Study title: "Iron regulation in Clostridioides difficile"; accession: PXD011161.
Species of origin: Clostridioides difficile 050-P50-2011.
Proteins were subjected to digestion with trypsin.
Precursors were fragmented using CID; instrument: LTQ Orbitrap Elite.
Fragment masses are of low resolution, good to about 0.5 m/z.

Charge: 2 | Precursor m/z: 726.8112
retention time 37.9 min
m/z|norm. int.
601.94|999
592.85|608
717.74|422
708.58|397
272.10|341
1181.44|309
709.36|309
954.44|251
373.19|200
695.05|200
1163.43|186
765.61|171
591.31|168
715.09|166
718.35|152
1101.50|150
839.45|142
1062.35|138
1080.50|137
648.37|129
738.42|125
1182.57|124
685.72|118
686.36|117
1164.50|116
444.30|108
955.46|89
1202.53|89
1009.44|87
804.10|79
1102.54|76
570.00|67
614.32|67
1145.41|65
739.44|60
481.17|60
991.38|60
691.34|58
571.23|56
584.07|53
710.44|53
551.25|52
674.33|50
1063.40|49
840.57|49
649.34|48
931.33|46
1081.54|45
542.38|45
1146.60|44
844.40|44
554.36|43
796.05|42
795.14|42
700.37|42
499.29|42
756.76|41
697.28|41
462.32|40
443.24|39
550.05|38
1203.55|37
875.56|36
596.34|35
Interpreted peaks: [(272.10, "y2+ +PR"), (373.19, "y3+ +T"), (444.30, "y4+ +A"), (591.31, "y5+ +M(ox)"), (738.42, "y6+ +F"), (839.45, "y7+ +T"), (954.44, "y8+ +D"), (1101.50, "y9+ +M(ox)"), (551.25, "y9++"), (1202.53, "y10+ +T"), (601.94, "y10++"), (499.29, "b4+"), (614.32, "b5+ +D"), (1009.44, "b8+ +TFM(ox)"), (1080.50, "b9+ +A"), (1181.44, "b10+ +T"), (592.85, "y10-H2O++"), (481.17, "b4-H2O+"), (596.34, "b5-H2O+"), (697.28, "b6-H2O+"), (844.40, "b7-H2O+"), (991.38, "b8-H2O+"), (1062.35, "b9-H2O+"), (1163.43, "b10-H2O+"), (717.74, "precursor-H2O++"), (739.44, "y6+ 13C"), (840.57, "y7+ 13C"), (955.46, "y8+ 13C"), (1063.40, "b9-H2O+ 13C"), (1081.54, "b9+ 13C"), (1102.54, "y9+ 13C"), (1164.50, "b10-H2O+ 13C"), (1182.57, "b10+ 13C"), (1203.55, "y10+ 13C")]
Peptide: SYTM(ox)DTFM(ox)ATPR
Estimated confidence: 99%
Alternative assignments: none close
PTMs: oxidation on M4 and oxidation on M8; Formula: C61H93N15O22S2; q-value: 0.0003